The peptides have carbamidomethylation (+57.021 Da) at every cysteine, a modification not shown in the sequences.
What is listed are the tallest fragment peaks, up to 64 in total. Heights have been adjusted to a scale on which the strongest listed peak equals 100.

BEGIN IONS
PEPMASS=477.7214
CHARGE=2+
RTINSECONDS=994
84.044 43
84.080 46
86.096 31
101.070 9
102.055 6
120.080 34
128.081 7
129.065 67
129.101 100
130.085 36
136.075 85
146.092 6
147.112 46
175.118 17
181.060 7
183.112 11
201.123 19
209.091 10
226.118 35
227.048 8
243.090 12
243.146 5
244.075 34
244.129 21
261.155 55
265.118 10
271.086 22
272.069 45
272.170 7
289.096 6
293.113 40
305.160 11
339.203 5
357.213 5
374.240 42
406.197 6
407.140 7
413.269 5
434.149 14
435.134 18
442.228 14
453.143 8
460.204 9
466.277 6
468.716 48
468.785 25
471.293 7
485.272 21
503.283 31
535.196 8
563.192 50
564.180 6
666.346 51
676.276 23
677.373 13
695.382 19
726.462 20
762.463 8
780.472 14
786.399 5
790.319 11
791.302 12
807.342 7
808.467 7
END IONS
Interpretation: QCYELNK
Confidence: 0.99
Alternatives: none close
Formula: C40H63N11O14S | Backbone bonds with an ion: 5 of 6 | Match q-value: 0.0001 | Protein match: Photosynthetic NDH subunit of subcomplex B 1 (KIW84_076945, A0A9D4VZ51) | Residues: 167-173 | Organism: Pisum sativum | Residues the ladder does not order: Q1-C2
What each peak is: 129.101 = y1-H2O, 136.075 = imm(Y), 261.155 = y2, 666.346 = y5, 563.192 = b4-H2O, 468.716 = precursor-H2O 2+, 84.080 = imm(K-NH3), 147.112 = y1, 272.069 = b2-NH3, 84.044 = imm(E-H2O), 374.240 = y3, 293.113 = int. YE, 130.085 = y1-NH3, 86.096 = imm(L/I), 503.283 = y4, 676.276 = b5-H2O, 271.086 = b2-H2O, 485.272 = y4-H2O, 244.129 = y2-NH3, 435.134 = b3-NH3, 434.149 = b3-H2O, 791.302 = b6-NH3, 790.319 = b6-H2O, 265.118 = int. YE-CO, 101.070 = a1, 453.143 = int. CYE, 406.197 = int. YEL, 289.096 = b2, 102.055 = imm(E), 564.180 = b4-NH3, 357.213 = y3-NH3, 243.146 = y2-H2O

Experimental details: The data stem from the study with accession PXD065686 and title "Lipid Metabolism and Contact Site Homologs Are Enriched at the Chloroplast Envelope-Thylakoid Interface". The origin of the sample is Lathyrus oleraceus. Conditions of this sample: material: chloroplast membrane fraction; extract: sucrose gradient membrane fraction, in-gel tryptic digest. The peptides result from digestion with trypsin. Analysis was carried out on Orbitrap Eclipse.